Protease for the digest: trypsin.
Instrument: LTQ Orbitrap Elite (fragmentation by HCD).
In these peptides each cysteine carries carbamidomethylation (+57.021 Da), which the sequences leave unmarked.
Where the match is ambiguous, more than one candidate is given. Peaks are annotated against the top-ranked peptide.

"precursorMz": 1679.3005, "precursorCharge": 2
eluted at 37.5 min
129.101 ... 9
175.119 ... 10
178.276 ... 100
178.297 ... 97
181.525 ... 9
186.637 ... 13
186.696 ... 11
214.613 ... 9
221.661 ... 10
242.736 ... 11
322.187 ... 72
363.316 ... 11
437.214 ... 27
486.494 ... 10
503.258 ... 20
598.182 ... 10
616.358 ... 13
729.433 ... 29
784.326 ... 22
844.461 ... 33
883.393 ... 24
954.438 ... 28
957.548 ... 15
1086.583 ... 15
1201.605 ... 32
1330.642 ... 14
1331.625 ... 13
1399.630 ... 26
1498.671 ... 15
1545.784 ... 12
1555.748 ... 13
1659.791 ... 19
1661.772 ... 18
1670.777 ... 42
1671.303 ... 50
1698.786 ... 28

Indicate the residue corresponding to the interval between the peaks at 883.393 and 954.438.
Between the peaks lies a gap of 71.045, matching alanine (A), for which the residue mass is 71.037.

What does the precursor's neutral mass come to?
First m/z − 1.00728, then × 2: 3356.586 Da.

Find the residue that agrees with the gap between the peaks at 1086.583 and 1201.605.
For a gap of 115.022, the match is aspartate (D), with residue mass 115.027.

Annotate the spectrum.
322.187 → y2
1670.777 → prec-NH3^2
844.461 → b7
1201.605 → b10
729.433 → b6
1698.786 → y15
954.438 → y8
437.214 → y3
1399.630 → y12
883.393 → y7
784.326 → y6
503.258 → b4
1659.791 → b14
957.548 → b8
1086.583 → b9
1330.642 → b11
616.358 → b5
175.119 → y1

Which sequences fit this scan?
KKMDLIDLEDETIDAEVMNSLAVTMDDFR
Est. probability: 99%